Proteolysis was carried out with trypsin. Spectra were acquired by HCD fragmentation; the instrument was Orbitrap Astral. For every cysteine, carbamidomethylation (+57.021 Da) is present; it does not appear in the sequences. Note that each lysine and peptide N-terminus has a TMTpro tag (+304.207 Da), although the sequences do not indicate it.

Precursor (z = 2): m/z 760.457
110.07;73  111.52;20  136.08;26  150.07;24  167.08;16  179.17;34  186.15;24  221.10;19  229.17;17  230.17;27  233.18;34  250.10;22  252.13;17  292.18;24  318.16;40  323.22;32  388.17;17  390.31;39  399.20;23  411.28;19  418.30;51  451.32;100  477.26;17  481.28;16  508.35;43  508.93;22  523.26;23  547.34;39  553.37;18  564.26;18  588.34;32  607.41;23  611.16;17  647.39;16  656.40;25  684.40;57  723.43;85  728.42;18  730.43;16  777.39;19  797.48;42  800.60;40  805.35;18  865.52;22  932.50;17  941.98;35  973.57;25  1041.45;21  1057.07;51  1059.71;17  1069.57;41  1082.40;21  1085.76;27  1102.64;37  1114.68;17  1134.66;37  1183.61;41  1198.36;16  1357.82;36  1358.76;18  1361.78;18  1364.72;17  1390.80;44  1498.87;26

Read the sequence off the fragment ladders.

Neutral mass 1518.899 Da (precursor m/z 760.457, 2+).

Start at 19.018 (water plus a proton) and follow the y series from the C-terminus:
y1 451.32: +432.30 = K(+304.21)
y(n) 723.43: +272.11 = unidentified residues
y(n) 973.57: +250.14 = maybe H + L/I; order not shown
Step from the last y ion to MH+: 546.34 = maybe E + L/I, after taking off the terminal +304.21; order not shown

b ions: N-terminus first, starting mass one proton (1.007):
b1 418.30: +417.29 = L/I with the terminal +304.21
b2 547.34: +129.04 = E
b3 684.40: +137.06 = H
b4 797.48: +113.08 = L/I

Result: LEHL<272.11>K, incomplete where a mass is shown. L is written for L/I.

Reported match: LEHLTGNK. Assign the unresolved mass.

TGN weighs 272.112, for the gap of 272.11.
The peptide's calculated mass is 1518.902 Da.

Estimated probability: 0.95
Fragment ions: 110.07 H immonium, 390.31 a(1), 418.30 b(1), 451.32 y(1), 547.34 b(2), 656.40 a(3), 684.40 b(3), 723.43 y(4), 797.48 b(4), 973.57 y(6), 1102.64 y(7)